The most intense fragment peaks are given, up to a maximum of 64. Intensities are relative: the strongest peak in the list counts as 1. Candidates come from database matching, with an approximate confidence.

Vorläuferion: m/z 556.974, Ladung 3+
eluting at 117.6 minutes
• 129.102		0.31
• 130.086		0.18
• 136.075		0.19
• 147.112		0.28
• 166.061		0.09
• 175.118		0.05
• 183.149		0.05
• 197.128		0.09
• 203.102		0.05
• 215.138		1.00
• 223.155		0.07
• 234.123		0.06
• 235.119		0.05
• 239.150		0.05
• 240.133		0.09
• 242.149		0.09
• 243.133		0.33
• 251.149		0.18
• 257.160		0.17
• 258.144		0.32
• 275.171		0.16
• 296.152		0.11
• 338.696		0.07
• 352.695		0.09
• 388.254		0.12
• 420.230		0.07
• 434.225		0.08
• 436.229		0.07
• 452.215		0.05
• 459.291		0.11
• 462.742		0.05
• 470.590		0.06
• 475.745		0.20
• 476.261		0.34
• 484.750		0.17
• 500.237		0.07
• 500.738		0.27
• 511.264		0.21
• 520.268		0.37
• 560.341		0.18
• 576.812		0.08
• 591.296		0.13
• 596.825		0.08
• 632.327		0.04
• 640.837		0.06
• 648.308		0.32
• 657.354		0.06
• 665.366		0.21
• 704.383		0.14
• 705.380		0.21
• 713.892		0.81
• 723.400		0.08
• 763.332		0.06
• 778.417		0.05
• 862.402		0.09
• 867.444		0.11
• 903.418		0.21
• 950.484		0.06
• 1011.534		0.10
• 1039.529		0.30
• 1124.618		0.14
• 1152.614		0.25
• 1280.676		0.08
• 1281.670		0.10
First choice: LEPHRAELYTALQK [0.99]
Modified residues: none; Chemical formula: C75H121N21O22; Share of listed intensity explained: 52%; Bonds covered: 10 of 13; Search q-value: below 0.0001; Measured neutral mass: 1667.900 Da; Order taken from the database: H4-A6, E7-L8
Labelled peaks:
147.112 y1
275.171 y2
388.254 y3
459.291 y4
560.341 y5
723.400 y6
665.366 y11^2+
713.892 y12^2+
476.261 y12^3+
778.417 y13^2+
243.133 b2
704.383 b6
352.695 b6^2+
129.102 y1-H2O
130.086 y1-NH3
257.160 y2-H2O
258.144 y2-NH3
632.327 b11-H2O^2+
215.138 a2
235.119 int PH
242.149 int LQ
591.296 int PHRAE
136.075 imm Y

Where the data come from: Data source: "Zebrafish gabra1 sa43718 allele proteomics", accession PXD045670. Sample origin: Danio rerio. The sample: material: whole brain homogenate. Peptides were produced with trypsin as the protease. Acquisition instrument: Q Exactive.